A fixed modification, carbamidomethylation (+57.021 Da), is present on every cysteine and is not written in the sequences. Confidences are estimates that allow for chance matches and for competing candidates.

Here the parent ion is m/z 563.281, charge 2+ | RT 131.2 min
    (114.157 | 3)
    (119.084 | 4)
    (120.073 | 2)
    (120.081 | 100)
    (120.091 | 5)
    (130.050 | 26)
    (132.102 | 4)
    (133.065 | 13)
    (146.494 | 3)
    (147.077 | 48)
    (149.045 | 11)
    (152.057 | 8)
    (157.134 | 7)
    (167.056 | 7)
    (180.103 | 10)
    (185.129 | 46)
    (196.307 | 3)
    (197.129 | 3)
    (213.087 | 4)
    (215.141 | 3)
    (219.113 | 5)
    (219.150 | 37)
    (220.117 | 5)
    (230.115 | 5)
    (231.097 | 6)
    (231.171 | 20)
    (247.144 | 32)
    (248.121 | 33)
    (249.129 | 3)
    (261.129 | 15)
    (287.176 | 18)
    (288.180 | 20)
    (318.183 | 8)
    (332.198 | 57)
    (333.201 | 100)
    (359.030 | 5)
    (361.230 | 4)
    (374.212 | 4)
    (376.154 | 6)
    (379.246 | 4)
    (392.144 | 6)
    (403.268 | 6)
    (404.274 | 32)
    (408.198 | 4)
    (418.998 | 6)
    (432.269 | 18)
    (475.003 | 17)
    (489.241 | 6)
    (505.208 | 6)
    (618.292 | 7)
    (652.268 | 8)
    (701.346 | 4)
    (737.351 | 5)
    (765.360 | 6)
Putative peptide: IM[Oxidation]LDEFITQ
Certainty: 99%
Mods: oxidation on M2 | Chemical formula: C50H80N10O17S | Theoretical neutral mass: 1124.5424 Da | Intensity explained: 32% | Bonds covered: 7 of 8 | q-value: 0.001 | Source protein: Alcohol dehydrogenase 8b isoform X1 (adh8b, A0AC58H0Q9) | Organism: Danio rerio
Assignments: 120.081 Imm-F | 130.050 y(1)-NH3 | 147.077 y(1) | 197.129 b(2)-CH4SO | 230.115 y(2)-H2O | 231.097 y(2)-NH3 | 248.121 y(2) | 261.129 b(2) | 374.212 b(3) | 376.154 M[Oxidation]LD internal | 489.241 b(4) | 618.292 b(5) | 765.360 b(6)

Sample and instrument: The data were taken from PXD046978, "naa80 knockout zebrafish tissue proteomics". This sample is of Danio rerio origin. Sample conditions: material: gut; genotype: wild type. The proteins were cleaved with trypsin. Spectra were recorded on Orbitrap Exploris 480 using HCD fragmentation.